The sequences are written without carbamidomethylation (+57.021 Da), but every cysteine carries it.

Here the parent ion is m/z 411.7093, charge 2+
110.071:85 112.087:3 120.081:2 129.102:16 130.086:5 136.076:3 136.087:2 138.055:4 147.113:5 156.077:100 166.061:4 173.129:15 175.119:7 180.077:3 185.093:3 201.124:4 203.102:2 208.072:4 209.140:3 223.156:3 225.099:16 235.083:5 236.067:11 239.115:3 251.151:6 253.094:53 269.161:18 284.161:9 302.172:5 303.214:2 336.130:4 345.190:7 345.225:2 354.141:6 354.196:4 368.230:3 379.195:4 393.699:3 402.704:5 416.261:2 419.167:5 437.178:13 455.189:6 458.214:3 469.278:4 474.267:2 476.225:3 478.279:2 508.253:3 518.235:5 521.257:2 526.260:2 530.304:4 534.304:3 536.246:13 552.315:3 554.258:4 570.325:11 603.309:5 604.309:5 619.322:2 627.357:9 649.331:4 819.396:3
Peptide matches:
  DHTTVLH, 70%
  DHTTVIH, 30%
The sequence fits with Ile and with Leu.
Measured neutral mass: 821.404 Da
Peak identities (top candidate):
Imm-H 110.071
y1 156.077
int(TV-CO) 173.129
int(TT-H2O) 185.093
int(TV) 201.124
int(TT) 203.102
a2 225.099
b2-H2O 235.083
int(HT) 239.115
y2-H2O 251.151
b2 253.094
y2 269.161
int(TTV-H2O) 284.161
int(TTV) 302.172
b3-H2O 336.130
y6-H2O²⁺ 345.190
b3 354.141
y6²⁺ 354.196
y3 368.230
precursor-H2O²⁺ 402.704
b4-H2O 437.178
b4 455.189
y4 469.278
a5 526.260
b5-H2O 536.246
y5-H2O 552.315
b5 554.258
y5 570.325
b6-H2O 649.331

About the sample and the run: Cleavage enzyme: trypsin. Recorded with HCD fragmentation (instrument: Orbitrap Exploris 480).